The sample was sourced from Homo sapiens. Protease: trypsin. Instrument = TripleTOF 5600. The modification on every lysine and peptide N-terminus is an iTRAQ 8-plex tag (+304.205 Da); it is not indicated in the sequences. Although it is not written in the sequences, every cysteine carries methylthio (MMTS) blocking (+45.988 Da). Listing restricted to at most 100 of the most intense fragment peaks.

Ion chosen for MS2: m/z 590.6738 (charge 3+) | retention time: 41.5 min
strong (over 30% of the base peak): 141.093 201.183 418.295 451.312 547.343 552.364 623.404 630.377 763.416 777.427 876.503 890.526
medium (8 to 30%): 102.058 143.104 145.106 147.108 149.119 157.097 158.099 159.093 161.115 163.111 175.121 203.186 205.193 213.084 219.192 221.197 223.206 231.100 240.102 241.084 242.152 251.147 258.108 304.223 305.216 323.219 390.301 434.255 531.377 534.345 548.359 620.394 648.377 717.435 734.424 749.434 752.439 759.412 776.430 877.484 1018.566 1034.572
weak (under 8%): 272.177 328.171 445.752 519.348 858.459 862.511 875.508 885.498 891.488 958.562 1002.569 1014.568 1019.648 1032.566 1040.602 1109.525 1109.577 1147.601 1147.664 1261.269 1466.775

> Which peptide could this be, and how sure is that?
LETELQEATK [high]

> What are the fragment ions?
258.108 internal QE; 390.301 a_1; 418.295 b_1; 451.312 y_1; 519.348 a_2; 534.345 y_2-H2O; 547.343 b_2; 552.364 y_2; 620.394 a_3; 623.404 y_3; 630.377 b_3-H2O; 648.377 b_3; 734.424 y_4-H2O; 749.434 a_4; 752.439 y_4; 759.412 b_4-H2O; 777.427 b_4; 862.511 a_5; 890.526 b_5; 1018.566 b_6; 1147.601 b_7

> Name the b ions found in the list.
b1, b2, b3, b4, b5, b6 and b7.